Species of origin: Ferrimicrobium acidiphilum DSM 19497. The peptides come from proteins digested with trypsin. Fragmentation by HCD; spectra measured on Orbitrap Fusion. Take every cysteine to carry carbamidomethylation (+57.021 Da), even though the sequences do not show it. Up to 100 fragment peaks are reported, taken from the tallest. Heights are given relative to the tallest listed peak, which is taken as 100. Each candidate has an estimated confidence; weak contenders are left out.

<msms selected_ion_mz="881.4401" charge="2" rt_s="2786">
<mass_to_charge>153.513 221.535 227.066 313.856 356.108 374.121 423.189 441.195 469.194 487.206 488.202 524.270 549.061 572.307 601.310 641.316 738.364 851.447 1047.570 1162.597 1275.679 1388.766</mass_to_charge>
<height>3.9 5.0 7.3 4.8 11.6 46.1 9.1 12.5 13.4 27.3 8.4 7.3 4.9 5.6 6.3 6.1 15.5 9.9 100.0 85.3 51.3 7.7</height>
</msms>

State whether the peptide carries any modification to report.
No modification to report.

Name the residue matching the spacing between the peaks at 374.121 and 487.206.
A residue mass of 113.084, that of leucine or isoleucine (L/I), matches the observed gap of 113.085.

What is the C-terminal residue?
That is arginine (R).

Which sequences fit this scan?
EDEIIDPVIVDFMAR - firm

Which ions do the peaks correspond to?
227.066 b2-H2O+, 356.108 b3-H2O+, 374.121 b3+, 469.194 b4-H2O+, 487.206 b4+, 524.270 y4+, 738.364 y6+, 851.447 y7+, 1047.570 y9+, 1162.597 y10+, 1275.679 y11+, 1388.766 y12+

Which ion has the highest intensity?
The signal at m/z 1047.570 corresponds to y9+, namely the last 9 residues (PVIVDFMAR), charge 1+.

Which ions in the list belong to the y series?
y4, y6, y7, y9, y10, y11 and y12.

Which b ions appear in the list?
b3 and b4.

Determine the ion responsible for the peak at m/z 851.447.
Peak m/z 851.447 -> y7+: the last 7 residues (IVDFMAR), charge 1+.